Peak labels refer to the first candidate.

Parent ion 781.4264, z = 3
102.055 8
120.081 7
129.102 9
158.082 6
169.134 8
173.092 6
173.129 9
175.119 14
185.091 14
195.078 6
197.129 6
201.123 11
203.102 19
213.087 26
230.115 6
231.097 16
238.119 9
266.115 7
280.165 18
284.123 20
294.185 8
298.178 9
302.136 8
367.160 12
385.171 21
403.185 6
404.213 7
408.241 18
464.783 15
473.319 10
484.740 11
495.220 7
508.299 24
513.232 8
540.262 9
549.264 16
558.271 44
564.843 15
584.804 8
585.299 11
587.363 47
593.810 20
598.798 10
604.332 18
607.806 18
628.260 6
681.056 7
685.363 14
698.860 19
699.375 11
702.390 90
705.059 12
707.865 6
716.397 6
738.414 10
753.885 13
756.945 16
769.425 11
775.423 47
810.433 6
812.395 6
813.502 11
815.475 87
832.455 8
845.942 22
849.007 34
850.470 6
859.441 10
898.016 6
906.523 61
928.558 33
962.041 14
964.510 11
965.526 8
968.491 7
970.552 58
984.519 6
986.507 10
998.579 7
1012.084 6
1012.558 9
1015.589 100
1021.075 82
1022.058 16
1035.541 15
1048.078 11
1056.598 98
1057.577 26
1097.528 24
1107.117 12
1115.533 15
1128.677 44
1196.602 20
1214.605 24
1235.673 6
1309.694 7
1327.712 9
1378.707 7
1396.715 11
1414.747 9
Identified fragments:
- 175.12: y1+ +R
- 473.32: y4+ +GKL
- 587.36: y5+ +N
- 294.19: y5++
- 702.39: y6+ +D
- 815.48: y7+ +I
- 408.24: y7++
- 928.56: y8+ +L
- 464.78: y8++
- 1015.59: y9+ +S
- 508.30: y9++
- 1128.68: y10+ +I
- 564.84: y10++
- 756.95: y13++ +REV
- 849.01: y15++ +AI
- 906.52: y16++ +D
- 970.55: y17++ +Q
- 1021.08: y18++ +T
- 681.06: y18+++
- 1056.60: y19++ +A
- 1107.12: y20++ +T
- 738.41: y20+++
- 231.10: b2+ +ET
- 302.14: b3+ +A
- 403.19: b4+ +T
- 1115.53: b10+
- 558.27: b10++
- 1214.61: b11+ +V
- 607.81: b11++
- 707.87: b13++ +IS
- 685.36: y6-NH3+
- 898.02: y16-NH3++
- 962.04: y17-NH3++
- 1012.56: y18-NH3++
- 1048.08: y19-NH3++
- 213.09: b2-H2O+
- 284.12: b3-H2O+
- 385.17: b4-H2O+
- 513.23: b5-H2O+
- 628.26: b6-H2O+
- 484.74: b9-H2O++
- 1097.53: b10-H2O+
- 549.26: b10-H2O++
- 1196.60: b11-H2O+
- 598.80: b11-H2O++
- 1396.72: b13-H2O+
- 698.86: b13-H2O++
- 102.06: a1+
- 203.10: a2+
- 775.42: parent-H2O+++
- 173.09: TA internal
- 173.13: IS-CO internal
- 201.12: IS internal
- 230.12: TQ internal
Sequence: ETATQDAIREVISLIDNGKLR
Confidence in the match: confident
Lower-ranked matches: none found
Modified residues: none; Monoisotopic mass: 2341.2601 Da; Bond coverage: 16 of 20; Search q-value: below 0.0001; Source protein: 2,3,4,5-tetrahydropyridine-2,6-dicarboxylate N-succinyltransferase (Celly_0077, F0RFH0); Location: 20-40; Protein's organism: Cellulophaga lytica; Measured neutral mass: 2341.257 Da; Residues whose order the peaks leave open: A7-I8, R9-E10, G18-L20

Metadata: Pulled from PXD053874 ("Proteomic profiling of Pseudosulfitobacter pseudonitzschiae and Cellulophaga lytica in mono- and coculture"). Organisms in this study: Cellulophaga lytica and Pseudosulfitobacter pseudonitzschiae. The sample: material: cells from agar colonies; medium: RMAR agar (1.2% agar). Cleavage enzyme: trypsin. MS2 spectra: HCD, acquired on Orbitrap Exploris 480.